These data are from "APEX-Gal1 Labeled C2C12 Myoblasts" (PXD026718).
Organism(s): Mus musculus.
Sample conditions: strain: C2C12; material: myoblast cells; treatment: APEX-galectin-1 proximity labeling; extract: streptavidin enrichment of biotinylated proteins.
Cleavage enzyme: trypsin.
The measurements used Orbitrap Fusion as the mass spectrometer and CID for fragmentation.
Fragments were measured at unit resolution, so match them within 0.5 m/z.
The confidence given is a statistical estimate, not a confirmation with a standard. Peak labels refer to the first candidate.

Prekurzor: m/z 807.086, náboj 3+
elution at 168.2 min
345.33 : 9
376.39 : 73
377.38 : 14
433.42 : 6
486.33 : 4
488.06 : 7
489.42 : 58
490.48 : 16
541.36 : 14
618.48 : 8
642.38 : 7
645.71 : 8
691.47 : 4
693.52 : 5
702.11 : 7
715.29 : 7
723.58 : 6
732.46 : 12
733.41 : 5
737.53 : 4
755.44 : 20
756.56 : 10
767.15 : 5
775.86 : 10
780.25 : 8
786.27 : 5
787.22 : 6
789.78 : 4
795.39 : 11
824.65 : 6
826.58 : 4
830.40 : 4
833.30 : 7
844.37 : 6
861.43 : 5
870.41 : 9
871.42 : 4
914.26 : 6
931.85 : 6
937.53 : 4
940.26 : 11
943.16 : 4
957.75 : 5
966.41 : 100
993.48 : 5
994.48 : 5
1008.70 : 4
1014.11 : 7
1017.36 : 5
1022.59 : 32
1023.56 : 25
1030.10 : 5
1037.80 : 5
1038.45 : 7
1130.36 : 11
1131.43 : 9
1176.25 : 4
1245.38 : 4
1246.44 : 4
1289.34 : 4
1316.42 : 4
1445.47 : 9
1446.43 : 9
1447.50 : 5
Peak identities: 376.39 [y1 +K(+229.16)] | 489.42 [y2 +I] | 618.48 [y3 +E] | 732.46 [y4 +N] | 861.43 [y5 +E] | 702.11 [y10^2+] | 775.86 [y11^2+ +F] | 940.26 [y14^2+ +TLD] | 345.33 [b3 +SQE] | 541.36 [b5 +PV] | 642.38 [b6 +T] | 755.44 [b7 +L] | 870.41 [b8 +D] | 1017.36 [b9 +F] | 723.58 [b13^2+] | 780.25 [b14^2+ +L] | 966.41 [b17^2+ +ENE] | 1022.59 [b18^2+ +I] | 377.38 [y1 iso1] | 490.48 [y2 iso1] | 733.41 [y4 iso1] | 756.56 [b7 iso1] | 871.42 [b8 iso1]
Putative peptide: SQEPVTLDFLDAELENEIK(+229.16) - secure
PTMs: a TMT 6/10/11-plex tag on K19
Molecular formula: C104[13C]4H172N23[15N]O38
Theoretical neutral mass: 2418.2369 Da
Backbone bonds with an ion: 12 of 18
Protein: Voltage-dependent calcium channel subunit alpha-2/delta-1 (Cacna2d1, O08532)
Location: 553-571
Observed mass: 2418.236 Da